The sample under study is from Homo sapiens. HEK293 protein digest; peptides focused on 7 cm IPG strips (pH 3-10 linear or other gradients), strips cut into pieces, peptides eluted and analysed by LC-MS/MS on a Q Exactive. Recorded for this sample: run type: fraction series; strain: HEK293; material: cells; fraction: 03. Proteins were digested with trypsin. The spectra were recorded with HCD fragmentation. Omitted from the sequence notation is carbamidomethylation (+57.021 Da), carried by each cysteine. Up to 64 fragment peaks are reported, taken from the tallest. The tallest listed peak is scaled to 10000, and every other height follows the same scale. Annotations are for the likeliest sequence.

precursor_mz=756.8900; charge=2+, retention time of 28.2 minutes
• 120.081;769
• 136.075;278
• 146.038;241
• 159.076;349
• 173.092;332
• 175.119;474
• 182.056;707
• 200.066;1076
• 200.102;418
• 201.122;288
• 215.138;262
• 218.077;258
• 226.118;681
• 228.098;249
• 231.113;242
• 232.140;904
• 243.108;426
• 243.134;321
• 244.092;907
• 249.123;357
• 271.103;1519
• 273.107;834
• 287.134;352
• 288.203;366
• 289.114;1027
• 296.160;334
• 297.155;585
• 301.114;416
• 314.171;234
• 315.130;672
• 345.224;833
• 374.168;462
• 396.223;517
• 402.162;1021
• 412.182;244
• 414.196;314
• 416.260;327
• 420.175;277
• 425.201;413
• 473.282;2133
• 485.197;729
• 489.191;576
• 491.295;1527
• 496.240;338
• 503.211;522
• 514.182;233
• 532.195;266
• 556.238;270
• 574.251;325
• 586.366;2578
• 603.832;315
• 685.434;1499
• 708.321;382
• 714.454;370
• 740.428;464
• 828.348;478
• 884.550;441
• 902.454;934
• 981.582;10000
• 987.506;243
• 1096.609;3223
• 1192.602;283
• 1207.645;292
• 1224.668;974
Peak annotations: 175.119 y1 +R, 232.140 y2 +G, 345.224 y3 +L, 416.260 y4 +A, 473.282 y5 +G, 586.366 y6 +L, 685.434 y7 +V, 981.582 y10 +PQA, 491.295 y10^2, 1096.609 y11 +D, 1224.668 y12 +Q, 218.077 b2 +(+43.01)-SS, 289.114 b3 +A, 532.195 b5 +QD, 828.348 b8 +PQA, 1207.645 y12-NH3, 603.832 y12-H2O^2, 200.066 b2-H2O, 271.103 b3-H2O, 159.076 SA internal, 200.102 AQ internal, 226.118 PQ internal, 244.092 QD internal, 287.134 SAQ internal, 297.155 PQA internal, 315.130 AQD internal, 396.223 PQAV internal, 402.162 SAQD internal, 412.182 AQDP internal
Matches:
1) (+43.01)-SSAQDPQAVLGALGR 0.99
PTMs: carbamylation on the N-terminus | Mass error: -2.5 ppm | Intensity explained: 71% | Cleavages seen: 11 of 14 | Residues the ladder does not order: S1-S2, P6-A8